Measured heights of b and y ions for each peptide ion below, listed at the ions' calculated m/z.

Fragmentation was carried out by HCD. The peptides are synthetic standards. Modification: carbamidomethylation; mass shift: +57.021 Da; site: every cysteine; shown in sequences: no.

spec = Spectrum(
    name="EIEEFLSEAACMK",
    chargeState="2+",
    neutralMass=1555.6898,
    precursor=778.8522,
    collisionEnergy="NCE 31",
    mz=[796.333,909.417,1056.485,1314.570,580.258,438.184,509.221,1185.528,147.113,243.134,709.301,372.177,501.219,278.153],
    height=[100.0,58.5,42.6,36.9,34.5,30.1,28.1,26.9,23.7,23.6,18.8,15.7,12.3,9.9],
    ann=["y7","y8","y9","y11","y5","y3","y4","y10","y1","b2","y6","b3","b4","y2"]
)

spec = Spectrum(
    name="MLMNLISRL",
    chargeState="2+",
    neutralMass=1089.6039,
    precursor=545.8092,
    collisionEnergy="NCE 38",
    mz=[846.487,715.446,488.319,245.132,375.235,601.403,959.571,288.203,376.172,132.102],
    height=[100.0,65.8,46.5,37.6,32.4,24.2,21.9,3.3,3.3,1.3],
    ann=["y7","y6","y4","b2","y3","y5","y8","y2","b3","y1"]
)

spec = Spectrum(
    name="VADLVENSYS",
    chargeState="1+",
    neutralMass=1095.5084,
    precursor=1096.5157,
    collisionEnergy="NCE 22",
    mz=[828.410,627.335,991.473,498.292,741.378,811.383,599.231,399.224,698.299,926.410,286.140,470.188,356.145,269.113,997.447],
    height=[100.0,83.6,82.3,81.2,64.6,63.8,61.5,54.9,25.0,9.4,8.5,8.4,2.8,2.3,1.6],
    ann=["b8","b6","b9","b5","b7","y7","y5","b4","y6","y8","b3","y4","y3","y2","y9"]
)

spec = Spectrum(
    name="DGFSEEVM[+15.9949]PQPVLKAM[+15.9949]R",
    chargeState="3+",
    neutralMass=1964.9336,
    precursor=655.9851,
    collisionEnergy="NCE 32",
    mz=[830.492,1055.603,528.305,823.916,601.823,320.124,715.878,415.749,780.400,634.370,651.357,521.286,175.119,393.191,322.154,1202.638,173.056,407.156,958.550],
    height=[100.0,88.4,72.0,40.9,40.8,33.2,26.5,25.2,21.3,18.8,16.9,14.8,13.2,10.6,10.1,9.3,7.4,7.3,5.4],
    ann=["y7","y9","y9(2+)","y14(2+)","y10(2+)","b3","y12(2+)","y7(2+)","y13(2+)","y5","y11(2+)","y4","y1","y3","y2","y10","b2","b4","y8"]
)

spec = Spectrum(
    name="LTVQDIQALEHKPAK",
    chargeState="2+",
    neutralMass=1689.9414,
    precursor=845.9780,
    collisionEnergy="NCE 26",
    mz=[315.203,738.912,1377.749,1376.753,689.378,1249.690,1021.579,580.357,893.520,1134.663,789.436,822.483,709.399,557.293,443.298,1248.658,215.139,670.377,772.925,869.473,442.266,625.349,567.835,147.113,1111.599,798.436],
    height=[100.0,82.1,60.0,56.3,51.6,46.7,44.5,36.8,36.5,35.5,33.8,31.5,26.2,26.1,23.3,20.4,16.3,14.0,12.2,11.9,11.1,10.6,9.3,8.9,8.4,6.6],
    ann=["y3","y13(2+)","y12","b12","y12(2+)","y11","y9","y5","y8","y10","y14(2+)","y7","y6","b5","y4","b11","b2","b6","b14(2+)","b8","b4","y11(2+)","y10(2+)","y1","b10","b7"]
)

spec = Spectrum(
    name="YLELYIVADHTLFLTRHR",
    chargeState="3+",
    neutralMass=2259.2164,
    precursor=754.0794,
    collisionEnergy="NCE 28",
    mz=[992.542,871.478,789.947,928.021,733.405,590.839,277.155,406.197,683.871,1049.084,519.281,175.119,795.429,648.352,682.345,1080.561],
    height=[100.0,90.5,64.9,54.3,49.0,34.5,29.4,28.0,20.3,9.4,8.6,8.5,4.7,4.7,4.6,3.2],
    ann=["y16(2+)","y14(2+)","y13(2+)","y15(2+)","y12(2+)","y9(2+)","b2","b3","y11(2+)","y17(2+)","b4","y1","b6","y10(2+)","b5","b9"]
)

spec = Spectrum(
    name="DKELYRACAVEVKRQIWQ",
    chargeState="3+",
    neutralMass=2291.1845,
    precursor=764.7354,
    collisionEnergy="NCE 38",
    mz=[147.076,1025.039,244.129,960.517,373.172,1086.605,957.563,858.494,333.156,730.399,859.954,903.975,980.525,923.983,822.444,1107.525,1335.636,805.420,603.800,1206.594,554.266,486.256,1185.674,1073.565,479.285,1434.705],
    height=[100.0,40.9,37.1,33.3,32.8,31.2,29.0,28.3,23.3,18.8,18.0,17.3,13.2,13.1,11.9,11.6,7.6,6.6,6.6,6.5,6.3,6.2,4.9,4.9,4.5,4.1],
    ann=["y1","y16(2+)","b2","y15(2+)","b3","y8","y7","y6","y2","y5","b14(2+)","y14(2+)","b16(2+)","b15(2+)","y13(2+)","b9","b11","b6","b10(2+)","b10","b9(2+)","b4","y9","b17(2+)","y7(2+)","b12"]
)

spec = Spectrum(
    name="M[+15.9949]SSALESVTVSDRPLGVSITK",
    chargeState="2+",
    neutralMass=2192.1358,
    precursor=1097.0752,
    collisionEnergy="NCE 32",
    mz=[1372.779,1172.663,1558.880,1687.922,970.604,235.075,1271.732,248.160,393.144,448.277,980.042,506.228,1471.848,779.944,814.503,147.113,361.245,1085.631,1023.557,901.007,635.271,936.525,604.366,1646.805,844.465,1801.007,322.107],
    height=[100.0,66.6,66.1,50.0,47.9,41.4,40.3,38.0,33.7,33.3,25.3,23.3,19.6,18.6,18.2,18.0,15.1,14.6,14.1,13.8,13.0,12.7,11.9,10.2,10.1,10.0,9.2],
    ann=["y13","y11","y15","y16","y9","b2","y12","y2","b4","y4","y19(2+)","b5","y14","y15(2+)","y8","y1","y3","y10","y20(2+)","y17(2+)","b6","y18(2+)","y6","b16","y16(2+)","y17","b3"]
)

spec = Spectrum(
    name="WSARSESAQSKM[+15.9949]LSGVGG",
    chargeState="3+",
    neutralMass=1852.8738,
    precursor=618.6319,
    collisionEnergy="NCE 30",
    mz=[133.061,811.883,1003.459,875.401,861.417,783.372,739.856,609.797,1090.491,717.331,804.363,1218.586,851.429,232.129,683.314,502.233,438.204,755.370,588.289,834.404,790.888,274.119,501.257,764.397,636.302,376.183],
    height=[100.0,65.5,32.9,28.3,21.5,15.4,15.2,14.5,13.3,12.8,11.5,10.1,10.0,8.7,8.7,8.4,7.8,5.7,5.7,5.4,4.9,4.8,4.7,4.4,4.0,3.8],
    ann=["y2","b15(2+)","b9","b8","b16(2+)","b14(2+)","b13(2+)","b11(2+)","b10","b6","b7","b11","y9","y3","b12(2+)","b9(2+)","b8(2+)","y15(2+)","b5","y17(2+)","y16(2+)","b2","b4","y8","y7","y5"]
)

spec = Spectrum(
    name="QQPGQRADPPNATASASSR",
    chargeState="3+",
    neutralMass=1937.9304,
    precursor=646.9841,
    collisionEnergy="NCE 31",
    mz=[841.914,1058.522,529.765,864.417,257.124,432.712,578.289,679.337,507.252,961.470,481.239,750.374,881.422,905.943,793.388,420.220,411.199,441.215,839.401,622.797,700.847,539.257,349.183,340.172],
    height=[100.0,38.4,36.0,30.8,19.9,15.8,15.0,13.0,13.0,12.7,9.2,8.7,7.2,6.2,3.8,3.1,2.6,2.4,2.1,1.9,1.9,1.6,1.5,1.4],
    ann=["y17(2+)","y11","y11(2+)","y9","b2","y9(2+)","y6","y7","y5","y10","y10(2+)","y8","b8","y18(2+)","y16(2+)","y4","b4","b8(2+)","b17(2+)","y13(2+)","y14(2+)","b5","y3","y7(2+)"]
)